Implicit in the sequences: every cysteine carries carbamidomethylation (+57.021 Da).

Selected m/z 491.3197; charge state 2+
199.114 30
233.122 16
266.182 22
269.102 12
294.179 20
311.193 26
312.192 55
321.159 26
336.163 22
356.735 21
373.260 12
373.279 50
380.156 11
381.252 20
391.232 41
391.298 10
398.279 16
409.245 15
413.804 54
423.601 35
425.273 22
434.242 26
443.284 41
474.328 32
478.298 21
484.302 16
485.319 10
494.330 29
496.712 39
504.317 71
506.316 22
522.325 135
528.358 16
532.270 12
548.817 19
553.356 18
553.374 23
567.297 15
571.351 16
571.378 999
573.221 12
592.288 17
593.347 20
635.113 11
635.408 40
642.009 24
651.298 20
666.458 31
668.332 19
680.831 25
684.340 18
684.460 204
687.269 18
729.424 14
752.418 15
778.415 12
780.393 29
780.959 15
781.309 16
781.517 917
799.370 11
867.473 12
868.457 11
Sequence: SLPLPTLLK, very high
Matched intensity: 71% | Backbone bonds with an ion: 5 of 8 | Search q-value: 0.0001 | Protein's organism: Saccharomyces cerevisiae | Order not shown by the fragments: S1-L2, L7-K9
Fragment assignments:
199.114 30 ?
233.122 16 ?
266.182 22 ?
269.102 12 ?
294.179 20 LPT-H2O internal
311.193 26 ?
312.192 55 LPT internal
321.159 26 ?
336.163 22 ?
356.735 21 ?
373.260 12 ?
373.279 50 y3
380.156 11 ?
381.252 20 ?
391.232 41 ?
391.298 10 ?
398.279 16 ?
409.245 15 PLPT internal
413.804 54 ?
423.601 35 ?
425.273 22 LPTL internal
434.242 26 ?
443.284 41 ?
474.328 32 y4
478.298 21 ?
484.302 16 ?
485.319 10 ?
494.330 29 ?
496.712 39 ?
504.317 71 ?
506.316 22 ?
522.325 135 PLPTL internal
528.358 16 ?
532.270 12 ?
548.817 19 ?
553.356 18 ?
553.374 23 y5-H2O
567.297 15 ?
571.351 16 ?
571.378 999 y5
573.221 12 ?
592.288 17 ?
593.347 20 ?
635.113 11 ?
635.408 40 PLPTLL internal
642.009 24 ?
651.298 20 ?
666.458 31 y6-H2O
668.332 19 ?
680.831 25 ?
684.340 18 ?
684.460 204 y6
687.269 18 ?
729.424 14 ?
752.418 15 ?
778.415 12 ?
780.393 29 ?
780.959 15 ?
781.309 16 ?
781.517 917 y7
799.370 11 ?
867.473 12 ?
868.457 11 ?

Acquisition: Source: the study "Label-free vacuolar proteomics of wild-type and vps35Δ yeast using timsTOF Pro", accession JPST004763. Organism of origin: Saccharomyces cerevisiae. Vacuoles were isolated from wild-type and vps35 deletion Saccharomyces cerevisiae grown to stationary phase and analysed by label-free proteomics. The aim was to identify retromer cargoes that accumulate in vacuoles when the retromer subunit Vps35 is missing. The sample: strain: BY4741; material: isolated vacuoles; genotype: vps35 deletion; time: stationary phase. Peptides were generated by digestion with trypsin. The instrument used was timsTOF Pro.